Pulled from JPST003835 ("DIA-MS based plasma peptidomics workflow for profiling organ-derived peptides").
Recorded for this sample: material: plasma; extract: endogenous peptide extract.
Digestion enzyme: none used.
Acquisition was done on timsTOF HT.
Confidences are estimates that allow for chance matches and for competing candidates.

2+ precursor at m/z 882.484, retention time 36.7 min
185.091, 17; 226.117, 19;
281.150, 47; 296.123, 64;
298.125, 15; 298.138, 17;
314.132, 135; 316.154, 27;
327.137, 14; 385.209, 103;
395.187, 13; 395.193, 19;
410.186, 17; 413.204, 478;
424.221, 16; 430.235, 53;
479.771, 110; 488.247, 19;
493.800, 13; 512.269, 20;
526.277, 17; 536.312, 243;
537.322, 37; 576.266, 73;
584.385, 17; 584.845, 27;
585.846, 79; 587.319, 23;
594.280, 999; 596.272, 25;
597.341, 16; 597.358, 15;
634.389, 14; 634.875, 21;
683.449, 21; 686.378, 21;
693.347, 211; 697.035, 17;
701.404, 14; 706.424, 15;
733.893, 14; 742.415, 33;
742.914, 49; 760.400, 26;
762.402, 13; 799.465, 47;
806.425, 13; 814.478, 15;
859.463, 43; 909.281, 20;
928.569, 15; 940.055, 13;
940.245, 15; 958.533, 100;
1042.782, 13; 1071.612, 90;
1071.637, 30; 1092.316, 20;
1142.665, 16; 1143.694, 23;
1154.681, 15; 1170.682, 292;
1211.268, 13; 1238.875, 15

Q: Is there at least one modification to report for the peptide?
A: No, none.

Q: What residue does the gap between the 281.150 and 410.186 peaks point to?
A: The match is glutamate (E): gap 129.036, residue mass 129.043.

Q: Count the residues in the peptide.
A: 16 residues long.

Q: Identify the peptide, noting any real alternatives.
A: ATAKPQYVVLVPSEVY - 0.99

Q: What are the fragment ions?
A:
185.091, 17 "int PS"; 226.117, 19 "b_3-H2O";
281.150, 47 "y_2"; 296.123, 64 "int PSE-H2O";
298.125, 15 "unknown"; 298.138, 17 "unknown";
314.132, 135 "int PSE"; 316.154, 27 "unknown";
327.137, 14 "unknown"; 385.209, 103 "unknown";
395.187, 13 "unknown"; 395.193, 19 "unknown";
410.186, 17 "y_3"; 413.204, 478 "int VPSE";
424.221, 16 "unknown"; 430.235, 53 "b_8^2";
479.771, 110 "b_9^2"; 488.247, 19 "int PQYV";
493.800, 13 "unknown"; 512.269, 20 "unknown";
526.277, 17 "unknown"; 536.312, 243 "b_10^2";
537.322, 37 "unknown"; 576.266, 73 "y_5-H2O";
584.385, 17 "unknown"; 584.845, 27 "unknown";
585.846, 79 "b_11^2"; 587.319, 23 "int PQYVV";
594.280, 999 "y_5"; 596.272, 25 "unknown";
597.341, 16 "b_6"; 597.358, 15 "unknown";
634.389, 14 "unknown"; 634.875, 21 "unknown";
683.449, 21 "unknown"; 686.378, 21 "unknown";
693.347, 211 "y_6"; 697.035, 17 "unknown";
701.404, 14 "unknown"; 706.424, 15 "unknown";
733.893, 14 "b_14-NH3^2"; 742.415, 33 "b_14^2";
742.914, 49 "b_14^2 iso1"; 760.400, 26 "b_7";
762.402, 13 "unknown"; 799.465, 47 "unknown";
806.425, 13 "y_7"; 814.478, 15 "unknown";
859.463, 43 "b_8"; 909.281, 20 "unknown";
928.569, 15 "unknown"; 940.055, 13 "unknown";
940.245, 15 "unknown"; 958.533, 100 "b_9";
1042.782, 13 "unknown"; 1071.612, 90 "b_10";
1071.637, 30 "unknown"; 1092.316, 20 "unknown";
1142.665, 16 "unknown"; 1143.694, 23 "unknown";
1154.681, 15 "unknown"; 1170.682, 292 "b_11";
1211.268, 13 "unknown"; 1238.875, 15 "unknown"

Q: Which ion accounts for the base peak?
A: m/z 594.280: y_5, the last 5 residues (PSEVY), charge 1+.

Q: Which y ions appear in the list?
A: y2, y3, y5, y6 and y7.

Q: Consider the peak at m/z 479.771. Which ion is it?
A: Assignment for m/z 479.771: b_9^2, i.e. the first 9 residues (ATAKPQYVV), charge 2+.